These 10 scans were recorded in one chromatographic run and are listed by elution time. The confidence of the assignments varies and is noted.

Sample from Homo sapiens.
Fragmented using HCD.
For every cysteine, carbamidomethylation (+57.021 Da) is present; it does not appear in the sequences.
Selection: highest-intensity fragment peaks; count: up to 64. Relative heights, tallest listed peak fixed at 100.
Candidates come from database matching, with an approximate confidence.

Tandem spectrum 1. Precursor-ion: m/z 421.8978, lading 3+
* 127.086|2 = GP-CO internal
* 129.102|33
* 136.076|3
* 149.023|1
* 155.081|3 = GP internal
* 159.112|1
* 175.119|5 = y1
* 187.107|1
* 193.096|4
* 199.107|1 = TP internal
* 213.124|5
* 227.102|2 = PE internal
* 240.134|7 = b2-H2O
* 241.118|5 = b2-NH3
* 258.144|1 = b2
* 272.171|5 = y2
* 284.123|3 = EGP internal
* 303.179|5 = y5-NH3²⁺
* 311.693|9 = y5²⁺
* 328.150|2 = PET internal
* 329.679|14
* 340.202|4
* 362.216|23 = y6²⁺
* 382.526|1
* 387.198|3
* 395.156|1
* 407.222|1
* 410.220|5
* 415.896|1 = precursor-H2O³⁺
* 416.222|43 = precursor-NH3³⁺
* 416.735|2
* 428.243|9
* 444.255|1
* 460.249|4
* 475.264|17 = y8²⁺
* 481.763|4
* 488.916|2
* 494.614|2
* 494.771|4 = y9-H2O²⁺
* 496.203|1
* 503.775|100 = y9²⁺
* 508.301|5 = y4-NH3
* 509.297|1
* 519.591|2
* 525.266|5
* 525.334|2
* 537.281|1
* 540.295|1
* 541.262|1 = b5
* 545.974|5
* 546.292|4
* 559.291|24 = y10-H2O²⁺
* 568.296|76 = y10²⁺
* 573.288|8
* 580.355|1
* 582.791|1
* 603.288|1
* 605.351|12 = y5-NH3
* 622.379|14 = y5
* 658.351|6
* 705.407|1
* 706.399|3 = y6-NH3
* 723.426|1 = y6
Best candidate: KEGPETPPRPR
Match confidence: 0.99

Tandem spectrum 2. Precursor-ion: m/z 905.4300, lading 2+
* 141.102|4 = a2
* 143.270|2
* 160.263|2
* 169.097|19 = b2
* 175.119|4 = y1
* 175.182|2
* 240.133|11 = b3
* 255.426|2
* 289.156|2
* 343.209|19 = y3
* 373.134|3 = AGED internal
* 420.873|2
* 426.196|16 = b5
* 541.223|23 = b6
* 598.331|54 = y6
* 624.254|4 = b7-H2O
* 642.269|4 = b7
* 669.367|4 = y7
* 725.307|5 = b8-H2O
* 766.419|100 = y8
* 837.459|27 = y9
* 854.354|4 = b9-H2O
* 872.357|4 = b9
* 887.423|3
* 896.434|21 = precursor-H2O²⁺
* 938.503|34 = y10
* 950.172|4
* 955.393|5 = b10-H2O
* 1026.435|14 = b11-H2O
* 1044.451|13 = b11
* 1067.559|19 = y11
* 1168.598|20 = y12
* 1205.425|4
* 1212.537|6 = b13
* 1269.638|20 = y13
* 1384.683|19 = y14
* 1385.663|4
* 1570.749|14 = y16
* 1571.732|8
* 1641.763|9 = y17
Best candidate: PAAGEDTTETAPAPGTPAR
Match confidence: 0.99

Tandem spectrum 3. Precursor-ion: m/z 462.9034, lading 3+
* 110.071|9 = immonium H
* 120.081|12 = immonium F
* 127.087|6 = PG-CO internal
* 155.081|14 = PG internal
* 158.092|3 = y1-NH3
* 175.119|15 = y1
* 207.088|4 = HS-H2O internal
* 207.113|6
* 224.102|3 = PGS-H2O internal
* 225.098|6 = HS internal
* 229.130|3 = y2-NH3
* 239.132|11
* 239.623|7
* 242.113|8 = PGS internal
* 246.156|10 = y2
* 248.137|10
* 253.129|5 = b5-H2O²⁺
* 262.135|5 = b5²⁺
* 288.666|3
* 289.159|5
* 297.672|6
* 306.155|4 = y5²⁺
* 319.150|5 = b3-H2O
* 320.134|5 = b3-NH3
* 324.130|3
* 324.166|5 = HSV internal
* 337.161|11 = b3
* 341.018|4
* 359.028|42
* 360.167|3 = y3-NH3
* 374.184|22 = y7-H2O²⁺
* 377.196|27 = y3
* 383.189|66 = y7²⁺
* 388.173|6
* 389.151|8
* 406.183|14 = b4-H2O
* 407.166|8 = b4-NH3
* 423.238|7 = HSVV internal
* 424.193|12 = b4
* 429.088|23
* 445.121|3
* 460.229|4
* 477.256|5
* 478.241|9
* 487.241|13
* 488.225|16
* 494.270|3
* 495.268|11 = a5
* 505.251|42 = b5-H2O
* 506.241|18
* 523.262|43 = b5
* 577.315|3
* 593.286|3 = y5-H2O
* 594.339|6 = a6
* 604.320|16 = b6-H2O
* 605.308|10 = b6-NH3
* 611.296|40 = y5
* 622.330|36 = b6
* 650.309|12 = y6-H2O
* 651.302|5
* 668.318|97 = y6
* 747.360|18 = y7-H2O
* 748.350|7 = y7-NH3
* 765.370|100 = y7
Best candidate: QAHSVVPGSFMAR
Match confidence: 0.99

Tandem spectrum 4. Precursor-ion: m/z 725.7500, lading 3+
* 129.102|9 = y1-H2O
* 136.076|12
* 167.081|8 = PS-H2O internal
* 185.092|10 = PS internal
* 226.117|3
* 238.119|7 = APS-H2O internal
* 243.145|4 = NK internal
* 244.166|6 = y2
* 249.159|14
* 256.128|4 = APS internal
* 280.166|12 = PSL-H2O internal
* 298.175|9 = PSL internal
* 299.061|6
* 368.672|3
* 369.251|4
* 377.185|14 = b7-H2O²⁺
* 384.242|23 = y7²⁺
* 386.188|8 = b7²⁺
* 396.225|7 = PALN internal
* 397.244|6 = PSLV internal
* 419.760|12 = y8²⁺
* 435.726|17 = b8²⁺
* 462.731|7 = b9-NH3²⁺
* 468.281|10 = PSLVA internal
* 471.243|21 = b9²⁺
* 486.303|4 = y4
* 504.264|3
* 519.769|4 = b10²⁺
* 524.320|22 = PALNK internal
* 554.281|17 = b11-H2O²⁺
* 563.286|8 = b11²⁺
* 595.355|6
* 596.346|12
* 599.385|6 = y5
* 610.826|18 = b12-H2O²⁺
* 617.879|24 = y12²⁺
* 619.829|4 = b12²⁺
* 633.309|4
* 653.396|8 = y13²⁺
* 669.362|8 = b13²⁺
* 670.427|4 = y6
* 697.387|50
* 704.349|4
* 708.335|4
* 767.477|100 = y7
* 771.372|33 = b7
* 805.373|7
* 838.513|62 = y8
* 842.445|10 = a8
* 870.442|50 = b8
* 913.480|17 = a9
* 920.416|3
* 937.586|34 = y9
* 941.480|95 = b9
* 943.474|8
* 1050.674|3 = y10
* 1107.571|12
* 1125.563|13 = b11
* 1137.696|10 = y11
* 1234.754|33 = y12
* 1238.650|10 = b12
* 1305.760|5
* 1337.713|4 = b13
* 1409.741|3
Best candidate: RQGQETAVAPSLVAPALNKPK
Match confidence: 0.99

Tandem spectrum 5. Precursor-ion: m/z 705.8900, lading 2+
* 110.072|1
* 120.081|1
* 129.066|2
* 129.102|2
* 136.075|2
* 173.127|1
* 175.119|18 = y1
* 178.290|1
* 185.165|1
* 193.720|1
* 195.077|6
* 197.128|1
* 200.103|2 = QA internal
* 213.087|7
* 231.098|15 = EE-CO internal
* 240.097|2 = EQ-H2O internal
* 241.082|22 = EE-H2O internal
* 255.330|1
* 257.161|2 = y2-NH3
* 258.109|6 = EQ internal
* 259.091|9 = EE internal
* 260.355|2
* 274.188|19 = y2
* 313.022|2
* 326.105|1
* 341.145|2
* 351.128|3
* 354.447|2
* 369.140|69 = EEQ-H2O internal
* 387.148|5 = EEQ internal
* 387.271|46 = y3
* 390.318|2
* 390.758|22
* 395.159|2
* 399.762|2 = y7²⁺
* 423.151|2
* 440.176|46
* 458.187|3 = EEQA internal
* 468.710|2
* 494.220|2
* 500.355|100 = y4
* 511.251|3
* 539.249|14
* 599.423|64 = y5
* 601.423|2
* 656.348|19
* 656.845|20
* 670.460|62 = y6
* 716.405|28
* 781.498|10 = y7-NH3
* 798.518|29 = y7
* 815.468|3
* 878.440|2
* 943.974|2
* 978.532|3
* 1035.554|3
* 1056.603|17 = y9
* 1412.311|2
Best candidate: [Gln->pyro-Glu]-QSREEQAVLLVR
Match confidence: 0.99

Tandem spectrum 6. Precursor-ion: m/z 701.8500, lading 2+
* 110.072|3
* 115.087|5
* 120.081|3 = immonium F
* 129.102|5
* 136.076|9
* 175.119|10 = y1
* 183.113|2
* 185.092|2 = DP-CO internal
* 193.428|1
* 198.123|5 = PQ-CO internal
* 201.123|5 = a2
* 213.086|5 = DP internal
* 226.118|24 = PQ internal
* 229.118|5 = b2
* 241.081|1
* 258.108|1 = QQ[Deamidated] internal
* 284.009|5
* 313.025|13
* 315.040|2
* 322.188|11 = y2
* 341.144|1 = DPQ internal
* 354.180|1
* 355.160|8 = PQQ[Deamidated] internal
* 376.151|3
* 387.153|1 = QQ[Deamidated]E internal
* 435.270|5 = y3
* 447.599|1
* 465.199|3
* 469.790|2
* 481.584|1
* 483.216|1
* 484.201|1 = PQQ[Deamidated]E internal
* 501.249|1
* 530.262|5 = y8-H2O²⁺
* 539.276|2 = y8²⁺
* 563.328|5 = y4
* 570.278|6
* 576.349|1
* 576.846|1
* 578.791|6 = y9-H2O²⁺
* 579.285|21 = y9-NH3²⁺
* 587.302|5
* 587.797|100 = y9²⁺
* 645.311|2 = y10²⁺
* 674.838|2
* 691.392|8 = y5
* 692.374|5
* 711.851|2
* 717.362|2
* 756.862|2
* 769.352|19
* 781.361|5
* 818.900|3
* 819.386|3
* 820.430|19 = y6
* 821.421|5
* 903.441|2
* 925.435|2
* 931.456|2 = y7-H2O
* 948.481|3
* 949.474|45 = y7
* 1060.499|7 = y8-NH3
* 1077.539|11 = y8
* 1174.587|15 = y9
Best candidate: LDPQQ[Deamidated]EQQLFR
Match confidence: 0.80
Not ruled out: LDPQQEQ[Deamidated]QLFR (0.15)
The site of the modification is ambiguous.

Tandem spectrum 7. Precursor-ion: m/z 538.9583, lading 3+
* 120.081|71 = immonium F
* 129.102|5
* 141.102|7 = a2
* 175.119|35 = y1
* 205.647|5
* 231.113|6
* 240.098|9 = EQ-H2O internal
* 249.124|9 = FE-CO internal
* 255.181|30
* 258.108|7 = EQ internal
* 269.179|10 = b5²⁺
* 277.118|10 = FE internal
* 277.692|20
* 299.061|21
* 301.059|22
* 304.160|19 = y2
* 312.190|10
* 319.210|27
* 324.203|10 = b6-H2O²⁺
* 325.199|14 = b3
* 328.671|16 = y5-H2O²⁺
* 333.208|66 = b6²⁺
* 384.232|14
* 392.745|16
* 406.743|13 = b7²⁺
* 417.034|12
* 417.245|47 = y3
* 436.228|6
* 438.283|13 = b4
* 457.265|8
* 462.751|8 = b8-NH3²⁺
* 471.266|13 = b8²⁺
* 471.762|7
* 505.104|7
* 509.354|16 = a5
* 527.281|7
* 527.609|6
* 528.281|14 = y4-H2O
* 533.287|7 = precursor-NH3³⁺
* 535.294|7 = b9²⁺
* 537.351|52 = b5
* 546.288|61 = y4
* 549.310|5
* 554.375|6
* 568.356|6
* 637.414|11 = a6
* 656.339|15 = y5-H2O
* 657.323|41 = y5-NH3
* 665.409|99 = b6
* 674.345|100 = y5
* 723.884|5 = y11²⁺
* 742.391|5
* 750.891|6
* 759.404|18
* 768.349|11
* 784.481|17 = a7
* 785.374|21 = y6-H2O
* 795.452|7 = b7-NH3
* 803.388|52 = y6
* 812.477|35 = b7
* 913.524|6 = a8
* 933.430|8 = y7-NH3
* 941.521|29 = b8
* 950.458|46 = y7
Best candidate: APRLVQFEQEIER
Match confidence: 0.99

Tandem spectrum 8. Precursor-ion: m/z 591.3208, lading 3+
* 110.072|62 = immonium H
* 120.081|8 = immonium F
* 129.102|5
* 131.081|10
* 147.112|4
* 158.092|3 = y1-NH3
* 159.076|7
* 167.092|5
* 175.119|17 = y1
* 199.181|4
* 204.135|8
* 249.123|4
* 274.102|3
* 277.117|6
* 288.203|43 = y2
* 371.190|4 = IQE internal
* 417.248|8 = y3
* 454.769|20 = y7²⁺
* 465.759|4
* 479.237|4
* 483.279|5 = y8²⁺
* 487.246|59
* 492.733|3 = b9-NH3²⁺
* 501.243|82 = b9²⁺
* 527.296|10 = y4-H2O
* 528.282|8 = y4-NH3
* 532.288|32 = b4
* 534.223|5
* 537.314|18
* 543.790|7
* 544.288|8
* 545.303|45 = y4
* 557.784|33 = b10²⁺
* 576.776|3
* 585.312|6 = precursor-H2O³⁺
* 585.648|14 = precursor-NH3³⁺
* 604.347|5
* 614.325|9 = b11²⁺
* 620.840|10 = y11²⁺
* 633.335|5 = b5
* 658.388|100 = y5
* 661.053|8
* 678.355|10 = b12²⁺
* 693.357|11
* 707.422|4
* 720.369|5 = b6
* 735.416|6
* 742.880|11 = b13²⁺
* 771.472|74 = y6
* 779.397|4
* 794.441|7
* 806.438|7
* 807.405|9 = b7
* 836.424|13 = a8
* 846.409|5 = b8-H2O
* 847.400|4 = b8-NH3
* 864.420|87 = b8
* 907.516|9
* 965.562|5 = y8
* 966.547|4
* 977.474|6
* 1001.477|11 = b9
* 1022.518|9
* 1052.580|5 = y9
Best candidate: RIFDTSSGHLIQELR
Match confidence: 0.99

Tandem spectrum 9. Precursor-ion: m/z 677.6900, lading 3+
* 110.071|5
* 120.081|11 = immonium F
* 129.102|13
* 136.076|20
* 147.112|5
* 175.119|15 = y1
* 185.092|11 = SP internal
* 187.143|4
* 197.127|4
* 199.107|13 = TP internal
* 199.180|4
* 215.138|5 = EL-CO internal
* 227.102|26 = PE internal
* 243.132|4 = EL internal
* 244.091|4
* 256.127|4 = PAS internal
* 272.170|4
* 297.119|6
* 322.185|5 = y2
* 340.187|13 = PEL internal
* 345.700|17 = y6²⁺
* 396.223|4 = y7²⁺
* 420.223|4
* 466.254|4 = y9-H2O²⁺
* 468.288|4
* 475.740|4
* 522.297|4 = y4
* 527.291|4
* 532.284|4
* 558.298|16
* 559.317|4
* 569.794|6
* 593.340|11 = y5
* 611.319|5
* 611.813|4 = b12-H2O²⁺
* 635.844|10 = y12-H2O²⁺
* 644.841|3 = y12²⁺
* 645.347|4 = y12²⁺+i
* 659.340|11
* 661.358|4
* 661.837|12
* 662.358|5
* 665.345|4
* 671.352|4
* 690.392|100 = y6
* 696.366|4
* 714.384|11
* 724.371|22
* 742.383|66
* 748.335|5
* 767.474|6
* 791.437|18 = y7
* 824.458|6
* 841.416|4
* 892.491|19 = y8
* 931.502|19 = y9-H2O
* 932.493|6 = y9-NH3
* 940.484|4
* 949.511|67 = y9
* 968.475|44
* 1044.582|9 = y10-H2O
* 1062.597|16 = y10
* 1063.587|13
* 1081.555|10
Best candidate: [Acetyl]-SRVSSPSPELGTTPASIFR
Match confidence: 0.99

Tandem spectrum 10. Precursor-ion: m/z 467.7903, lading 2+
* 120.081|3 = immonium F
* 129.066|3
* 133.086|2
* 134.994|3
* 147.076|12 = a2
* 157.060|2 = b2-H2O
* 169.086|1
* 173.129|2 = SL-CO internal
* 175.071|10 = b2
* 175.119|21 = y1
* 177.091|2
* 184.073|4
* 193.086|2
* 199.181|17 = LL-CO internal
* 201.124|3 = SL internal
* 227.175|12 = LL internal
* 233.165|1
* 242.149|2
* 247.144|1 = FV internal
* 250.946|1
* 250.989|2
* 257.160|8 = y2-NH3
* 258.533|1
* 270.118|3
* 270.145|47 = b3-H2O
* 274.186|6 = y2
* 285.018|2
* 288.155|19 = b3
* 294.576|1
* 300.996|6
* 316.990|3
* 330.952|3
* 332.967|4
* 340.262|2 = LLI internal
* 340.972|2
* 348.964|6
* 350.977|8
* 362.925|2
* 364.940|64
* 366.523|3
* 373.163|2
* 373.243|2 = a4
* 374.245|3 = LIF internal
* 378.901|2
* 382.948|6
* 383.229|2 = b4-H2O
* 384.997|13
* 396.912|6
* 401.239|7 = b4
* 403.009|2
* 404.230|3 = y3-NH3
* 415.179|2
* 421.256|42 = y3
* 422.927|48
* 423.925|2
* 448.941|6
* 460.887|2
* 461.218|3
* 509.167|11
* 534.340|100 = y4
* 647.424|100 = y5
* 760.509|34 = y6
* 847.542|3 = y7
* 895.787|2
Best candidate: SSLLIFVR
Match confidence: 0.99